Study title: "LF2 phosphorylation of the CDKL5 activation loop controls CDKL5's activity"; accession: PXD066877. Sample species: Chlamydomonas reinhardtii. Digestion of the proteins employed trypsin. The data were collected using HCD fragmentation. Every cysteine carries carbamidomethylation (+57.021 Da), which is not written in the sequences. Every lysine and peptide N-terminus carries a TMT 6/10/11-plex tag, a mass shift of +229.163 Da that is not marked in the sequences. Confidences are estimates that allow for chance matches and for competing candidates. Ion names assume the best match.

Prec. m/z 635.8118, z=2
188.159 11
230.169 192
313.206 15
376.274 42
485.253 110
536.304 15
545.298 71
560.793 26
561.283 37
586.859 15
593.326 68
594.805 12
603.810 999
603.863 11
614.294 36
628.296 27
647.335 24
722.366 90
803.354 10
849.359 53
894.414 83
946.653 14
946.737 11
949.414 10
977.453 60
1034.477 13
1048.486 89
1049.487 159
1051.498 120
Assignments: y1 = 376.274, y2 = 536.304, y3 = 593.326, y4 = 722.366, y6 = 894.414, b3-CH4SO = 485.253, b4-CH4SO = 614.294, parent-CH4SO++ = 603.810, whole tag = 230.169
First choice: M[Oxidation]GDEGCK
ID confidence: 90%
Other candidates: none found
Molecular formula: C45[13C]8H89N11[15N]2O18S2
Calculated mass: 1269.6099 Da
Mass error: -0.7 ppm
Explained intensity: 67%
Cleavages seen: 5 of 6
Neutral mass: 1269.609 Da